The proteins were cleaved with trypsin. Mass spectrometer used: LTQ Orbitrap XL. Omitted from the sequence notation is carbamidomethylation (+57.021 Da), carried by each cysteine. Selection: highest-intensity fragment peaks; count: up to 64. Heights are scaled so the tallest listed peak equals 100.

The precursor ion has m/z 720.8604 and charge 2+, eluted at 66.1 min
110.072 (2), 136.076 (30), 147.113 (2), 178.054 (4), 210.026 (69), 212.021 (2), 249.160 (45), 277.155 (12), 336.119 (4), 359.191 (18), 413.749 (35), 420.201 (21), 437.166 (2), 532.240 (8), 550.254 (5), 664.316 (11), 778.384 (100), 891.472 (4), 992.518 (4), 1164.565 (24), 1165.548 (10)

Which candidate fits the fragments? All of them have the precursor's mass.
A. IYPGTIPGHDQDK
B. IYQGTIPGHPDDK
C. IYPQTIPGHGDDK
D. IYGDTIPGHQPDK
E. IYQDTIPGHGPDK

Answer: D
Matched b and y ions by option: 4 for A, 4 for B, 4 for C, 9 for D and 5 for E.

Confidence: 0.99
Fragment ions: 110.07 [immonium H] | 136.08 [immonium Y] | 147.11 [y1] | 249.16 [a2] | 277.16 [b2] | 336.12 [internal YGD] | 359.19 [y3] | 420.20 [internal PGHQ] | 437.17 [internal YGDT] | 532.24 [b5-H2O] | 550.25 [b5] | 664.32 [y12++] | 778.38 [y7] | 891.47 [y8] | 992.52 [y9] | 1164.57 [y11]